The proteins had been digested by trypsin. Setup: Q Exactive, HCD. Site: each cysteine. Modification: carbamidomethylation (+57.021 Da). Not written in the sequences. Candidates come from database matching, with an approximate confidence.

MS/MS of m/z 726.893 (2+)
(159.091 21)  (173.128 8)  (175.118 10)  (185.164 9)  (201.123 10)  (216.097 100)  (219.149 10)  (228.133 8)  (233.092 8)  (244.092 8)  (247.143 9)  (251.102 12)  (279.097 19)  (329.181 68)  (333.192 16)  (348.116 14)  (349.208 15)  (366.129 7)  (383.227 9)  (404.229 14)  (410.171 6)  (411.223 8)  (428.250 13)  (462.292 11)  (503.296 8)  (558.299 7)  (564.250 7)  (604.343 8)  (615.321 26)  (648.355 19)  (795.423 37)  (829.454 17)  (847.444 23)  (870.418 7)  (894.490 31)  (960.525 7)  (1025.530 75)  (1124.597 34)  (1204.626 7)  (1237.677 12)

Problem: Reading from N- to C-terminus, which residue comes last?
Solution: Lysine, written K.

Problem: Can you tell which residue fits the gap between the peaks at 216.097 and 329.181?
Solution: They sit 113.084 apart, and that matches leucine or isoleucine (L/I) (residue mass 113.084).

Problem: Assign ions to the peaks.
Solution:
349.208  y3
462.292  y4
648.355  y6
795.423  y7
894.490  y8
1025.530  y9
1124.597  y10
1237.677  y11
216.097  b2
329.181  b3
428.250  b4
411.223  b4-NH3
219.149  VF-CO internal
228.133  NL internal
247.143  VF internal

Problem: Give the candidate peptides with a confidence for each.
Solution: {"TNLVMVFGEITTK": "99%"}

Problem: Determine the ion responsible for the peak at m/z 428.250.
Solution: The peak at m/z 428.250 is b4: the first 4 residues (TNLV), charge 1+.

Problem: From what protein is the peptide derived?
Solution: S-adenosylmethionine synthase (LOC104242281, A0A1U7Y8N5, Nicotiana sylvestris), residues 48 to 60; the same sequence is also encoded elsewhere (other genes: 9).